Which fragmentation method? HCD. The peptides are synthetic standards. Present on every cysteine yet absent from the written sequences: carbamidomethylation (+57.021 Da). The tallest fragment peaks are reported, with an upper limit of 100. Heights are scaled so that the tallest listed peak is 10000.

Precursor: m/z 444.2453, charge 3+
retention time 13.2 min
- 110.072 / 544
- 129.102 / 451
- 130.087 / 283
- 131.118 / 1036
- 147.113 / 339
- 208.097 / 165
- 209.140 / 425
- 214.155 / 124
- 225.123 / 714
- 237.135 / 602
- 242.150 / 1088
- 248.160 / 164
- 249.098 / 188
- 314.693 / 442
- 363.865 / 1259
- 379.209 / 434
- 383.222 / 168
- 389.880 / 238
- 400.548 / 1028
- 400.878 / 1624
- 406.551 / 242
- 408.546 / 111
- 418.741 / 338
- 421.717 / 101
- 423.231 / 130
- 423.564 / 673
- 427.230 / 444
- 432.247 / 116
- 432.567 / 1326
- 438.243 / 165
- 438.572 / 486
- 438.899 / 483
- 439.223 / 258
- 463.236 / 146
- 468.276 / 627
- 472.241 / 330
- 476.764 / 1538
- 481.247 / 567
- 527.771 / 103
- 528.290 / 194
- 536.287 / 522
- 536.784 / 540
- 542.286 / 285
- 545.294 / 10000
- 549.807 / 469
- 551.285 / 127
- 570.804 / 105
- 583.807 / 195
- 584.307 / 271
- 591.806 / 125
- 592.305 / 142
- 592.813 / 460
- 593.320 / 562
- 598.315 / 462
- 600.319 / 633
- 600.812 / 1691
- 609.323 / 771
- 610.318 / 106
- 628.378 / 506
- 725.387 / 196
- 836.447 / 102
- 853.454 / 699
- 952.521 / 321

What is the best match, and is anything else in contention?
1. LQHVQTRGYTK, 0.99

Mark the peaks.
imm. H 110.072
y1-H2O 129.102
y1-NH3 130.087
y1 147.113
HV-CO internal 209.140
a2 214.155
b2-NH3 225.123
HV internal 237.135
b2 242.150
y2 248.160
y9 3+ 363.865
b3 379.209
y10 3+ 406.551
y7 2+ 427.230
b7 2+ 432.247
prec-H2O 3+ 438.243
prec-NH3 3+ 438.572
y8 2+ 476.764
y9-H2O 2+ 536.287
y9-NH3 2+ 536.784
b9 2+ 542.286
y9 2+ 545.294
b10-H2O 2+ 583.807
b10-H2O 2+ 13C 584.307
b10 2+ 592.813
b10 2+ 13C 593.320
y10-H2O 2+ 600.319
y10-NH3 2+ 600.812
y10 2+ 609.323
y7 853.454
y8 952.521